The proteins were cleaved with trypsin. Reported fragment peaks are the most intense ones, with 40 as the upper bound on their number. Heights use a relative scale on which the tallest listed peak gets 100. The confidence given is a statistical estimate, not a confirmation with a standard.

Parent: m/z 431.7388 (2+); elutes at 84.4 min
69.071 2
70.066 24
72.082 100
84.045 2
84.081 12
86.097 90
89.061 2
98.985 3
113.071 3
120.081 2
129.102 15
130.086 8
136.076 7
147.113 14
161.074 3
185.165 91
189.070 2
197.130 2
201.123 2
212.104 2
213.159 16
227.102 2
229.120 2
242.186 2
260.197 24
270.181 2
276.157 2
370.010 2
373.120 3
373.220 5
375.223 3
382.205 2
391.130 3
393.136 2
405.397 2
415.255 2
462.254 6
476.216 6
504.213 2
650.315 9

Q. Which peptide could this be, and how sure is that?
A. VLGMSDLK
Chance of being right: 99%
Next best: none

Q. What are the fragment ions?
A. 72.082 = imm. V | 185.165 = a2 | 86.097 = imm. L/I | 260.197 = y2 | 213.159 = b2 | 129.102 = y1-H2O | 147.113 = y1 | 84.081 = imm. K-NH3 | 650.315 = y6 | 130.086 = y1-NH3 | 462.254 = y4 | 161.074 = int GM-CO | 391.130 = int GMSD | 375.223 = y3 | 242.186 = a3 | 270.181 = b3 | 201.123 = int DL-CO | 189.070 = int GM | 382.205 = y7 2+ | 229.120 = int DL

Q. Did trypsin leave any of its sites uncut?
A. There are none.

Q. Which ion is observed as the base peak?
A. m/z 72.082 is due to imm. V, that is, the immonium ion of valine.

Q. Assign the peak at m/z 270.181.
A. The peak at m/z 270.181 belongs to b3, i.e. the first 3 residues (VLG), charge 1+.

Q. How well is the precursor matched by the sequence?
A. The expected m/z is 431.7388, making the error +0.1 ppm.